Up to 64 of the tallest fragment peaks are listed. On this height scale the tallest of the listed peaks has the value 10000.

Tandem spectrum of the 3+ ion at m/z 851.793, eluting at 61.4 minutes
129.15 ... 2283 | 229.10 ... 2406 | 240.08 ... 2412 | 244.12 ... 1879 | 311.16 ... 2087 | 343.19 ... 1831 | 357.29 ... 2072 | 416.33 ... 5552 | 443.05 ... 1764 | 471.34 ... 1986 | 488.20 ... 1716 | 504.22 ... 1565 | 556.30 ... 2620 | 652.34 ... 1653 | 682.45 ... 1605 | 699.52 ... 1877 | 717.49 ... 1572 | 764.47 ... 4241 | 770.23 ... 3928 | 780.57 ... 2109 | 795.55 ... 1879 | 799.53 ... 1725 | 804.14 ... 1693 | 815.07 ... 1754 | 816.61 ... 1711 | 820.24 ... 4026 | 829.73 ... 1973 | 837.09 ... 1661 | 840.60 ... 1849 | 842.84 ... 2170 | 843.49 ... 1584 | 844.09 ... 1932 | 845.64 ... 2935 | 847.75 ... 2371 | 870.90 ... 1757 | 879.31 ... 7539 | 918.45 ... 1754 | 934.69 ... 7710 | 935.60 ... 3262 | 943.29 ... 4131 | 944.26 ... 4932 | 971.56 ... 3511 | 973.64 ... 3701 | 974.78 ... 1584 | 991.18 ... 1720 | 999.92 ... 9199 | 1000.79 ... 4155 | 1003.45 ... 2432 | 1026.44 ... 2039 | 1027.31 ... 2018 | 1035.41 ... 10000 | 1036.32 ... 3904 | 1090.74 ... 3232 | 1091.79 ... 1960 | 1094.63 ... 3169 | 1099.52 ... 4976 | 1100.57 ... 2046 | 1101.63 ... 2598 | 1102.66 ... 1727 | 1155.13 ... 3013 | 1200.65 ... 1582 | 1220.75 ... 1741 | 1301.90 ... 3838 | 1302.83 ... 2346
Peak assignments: [(416.33, "y3"), (845.64, "y7"), (973.64, "y8"), (1101.63, "y9"), (1200.65, "y10"), (1301.90, "y11"), (764.47, "y13^2"), (879.31, "y15^2"), (943.29, "y16^2"), (999.92, "y17^2"), (1035.41, "y18^2"), (1099.52, "y19^2"), (1220.75, "y21^2"), (229.10, "b2"), (357.29, "b3"), (556.30, "b5"), (129.15, "y1-18"), (652.34, "b6-17"), (974.78, "y8 13C"), (1102.66, "y9 13C"), (1302.83, "y11 13C")]
Peptide: LDQQALQNDLITVKQENADLRK
Certainty: 0.99
Competing matches: none
Modifications: none
Chemical formula: C108H185N33O38
Calculated mass: 2552.3558 Da
Matched intensity: 43%
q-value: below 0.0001
Species: Toxoplasma gondii
Order taken from the database: N8-D9, E16-D19, L20-K22

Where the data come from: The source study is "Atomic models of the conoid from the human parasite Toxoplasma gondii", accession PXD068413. The sample was sourced from Toxoplasma gondii. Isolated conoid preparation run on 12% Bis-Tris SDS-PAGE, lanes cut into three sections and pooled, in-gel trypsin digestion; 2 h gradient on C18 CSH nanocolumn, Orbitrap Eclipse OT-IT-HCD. Cleaved with trypsin. Instrument | Orbitrap Eclipse. Fragments were measured at unit resolution, so match them within 0.5 m/z.